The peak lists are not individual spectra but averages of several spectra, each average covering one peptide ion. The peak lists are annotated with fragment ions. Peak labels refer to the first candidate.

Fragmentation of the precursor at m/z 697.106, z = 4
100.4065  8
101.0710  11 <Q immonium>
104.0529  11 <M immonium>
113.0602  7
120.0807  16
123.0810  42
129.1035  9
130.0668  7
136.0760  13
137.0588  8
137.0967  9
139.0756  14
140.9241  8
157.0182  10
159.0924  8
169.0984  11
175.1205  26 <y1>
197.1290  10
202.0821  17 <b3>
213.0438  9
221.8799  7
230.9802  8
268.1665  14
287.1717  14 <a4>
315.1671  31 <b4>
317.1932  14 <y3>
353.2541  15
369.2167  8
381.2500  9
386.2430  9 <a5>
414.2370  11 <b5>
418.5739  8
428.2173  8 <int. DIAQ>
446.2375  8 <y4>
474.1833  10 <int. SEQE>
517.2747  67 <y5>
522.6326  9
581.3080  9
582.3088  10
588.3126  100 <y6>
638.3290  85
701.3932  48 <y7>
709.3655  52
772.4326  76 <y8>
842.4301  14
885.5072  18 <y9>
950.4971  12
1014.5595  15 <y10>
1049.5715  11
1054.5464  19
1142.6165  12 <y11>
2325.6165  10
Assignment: SGGLVVN(deam)DIAQLAGMSEQEIALAAEAAR 90%
Calculated mass: 2784.3964 Da
Explained intensity: 51%
Bond coverage: 13 of 27
Species: Escherichia coli
Order not fixed by the main ion series: S1-G3, V6-E17

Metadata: The specimen is from Escherichia coli. These are HCD spectra.